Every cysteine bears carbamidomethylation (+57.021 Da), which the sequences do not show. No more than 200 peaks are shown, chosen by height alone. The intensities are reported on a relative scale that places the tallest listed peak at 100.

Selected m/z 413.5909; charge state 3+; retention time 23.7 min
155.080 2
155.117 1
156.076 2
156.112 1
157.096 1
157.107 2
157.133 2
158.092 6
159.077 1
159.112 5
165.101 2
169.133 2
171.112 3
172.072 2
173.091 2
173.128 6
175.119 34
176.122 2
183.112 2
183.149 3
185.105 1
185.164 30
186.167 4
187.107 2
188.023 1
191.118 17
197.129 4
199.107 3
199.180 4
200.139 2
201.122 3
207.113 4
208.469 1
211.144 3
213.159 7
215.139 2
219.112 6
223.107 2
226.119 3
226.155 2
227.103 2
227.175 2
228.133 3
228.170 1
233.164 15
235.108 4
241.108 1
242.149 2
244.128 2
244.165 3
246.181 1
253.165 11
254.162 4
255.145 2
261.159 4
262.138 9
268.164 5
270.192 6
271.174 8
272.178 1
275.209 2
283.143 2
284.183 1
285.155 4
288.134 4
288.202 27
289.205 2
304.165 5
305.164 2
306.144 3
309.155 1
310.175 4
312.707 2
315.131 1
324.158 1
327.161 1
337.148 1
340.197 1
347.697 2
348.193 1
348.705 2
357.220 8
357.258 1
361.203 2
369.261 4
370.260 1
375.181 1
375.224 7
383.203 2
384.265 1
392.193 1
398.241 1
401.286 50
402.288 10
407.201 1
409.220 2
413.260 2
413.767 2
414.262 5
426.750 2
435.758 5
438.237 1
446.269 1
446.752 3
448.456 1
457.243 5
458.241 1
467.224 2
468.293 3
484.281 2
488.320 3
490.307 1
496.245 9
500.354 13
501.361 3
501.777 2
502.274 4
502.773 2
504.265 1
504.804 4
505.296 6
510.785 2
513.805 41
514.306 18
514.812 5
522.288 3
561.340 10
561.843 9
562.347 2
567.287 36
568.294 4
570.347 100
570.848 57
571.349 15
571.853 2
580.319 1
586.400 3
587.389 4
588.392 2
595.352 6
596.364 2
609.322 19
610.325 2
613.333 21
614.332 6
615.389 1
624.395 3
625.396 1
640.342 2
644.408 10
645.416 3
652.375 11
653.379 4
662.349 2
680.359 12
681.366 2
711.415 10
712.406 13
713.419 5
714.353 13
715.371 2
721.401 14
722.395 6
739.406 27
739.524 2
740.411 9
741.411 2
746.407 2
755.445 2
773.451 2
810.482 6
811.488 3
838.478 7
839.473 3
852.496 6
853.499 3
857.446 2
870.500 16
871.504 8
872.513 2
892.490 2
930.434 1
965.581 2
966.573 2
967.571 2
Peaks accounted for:
570.347  y10++
570.848  y10++ iso1
401.286  y3+
513.805  y9++
175.119  y1+
185.164  a2+
288.202  y2+
739.406  b7+
514.306  y9++ iso1
870.500  y8+
571.349  y10++ iso2
721.401  b7-H2O+
500.354  y4+
652.375  b6+
711.415  a7+
561.340  y10-H2O++
402.288  y3+ iso1
644.408  y6+
740.411  b7+ iso1
561.843  y10-H2O++ iso1
271.174  y2-NH3+
871.504  y8+ iso1
838.478  b8+
213.159  b2+
810.482  a8+
158.092  y1-NH3+
595.352  b5+
270.192  y2-H2O+
505.296  y9-NH3++
852.496  y8-H2O+
159.112  int SV-CO
435.758  y8++
514.812  y9++ iso2
369.261  b3+
587.389  y5+
504.804  y9-H2O++
186.167  a2+ iso1
199.180  int IL-CO
254.162  int RP
653.379  b6+ iso1
645.416  y6+ iso1
199.107  int PE-CO
811.488  a8+ iso1
226.119  int GSV-H2O
853.499  y8-H2O+ iso1
501.361  y4+ iso1
741.411  b7+ iso2
289.205  y2+ iso1
244.128  int GSV
227.103  int PE
755.445  y7-H2O+
227.175  int IL
187.107  int SV
571.853  y10++ iso3
361.203  b7-H2O++
773.451  y7+
426.750  y8-H2O++
872.513  y8+ iso2
562.347  y10-H2O++ iso2
157.107  y1-H2O+
383.203  int RPE
588.392  y5+ iso1
176.122  y1+ iso1
384.265  y3-NH3+
272.178  y2-NH3+ iso1
Peptide: VLRPEGSVILR
Match confidence: confident
Alternatives: none
Modified residues: none | Mass error: +0.2 ppm | Matched intensity: 60% | Cleavages seen: 10 of 10 | Precursor neutral mass: 1237.751 Da | Residues whose order the peaks leave open: none

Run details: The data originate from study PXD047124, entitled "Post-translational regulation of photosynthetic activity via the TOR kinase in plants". Sample: Nicotiana benthamiana. Recorded for this sample: material: leaf; treatment: biotin labelling; time: 2 h; extract: streptavidin enrichment of biotinylated proteins. Protease for the digest: trypsin. The spectra come from Q Exactive, and fragmentation was by HCD.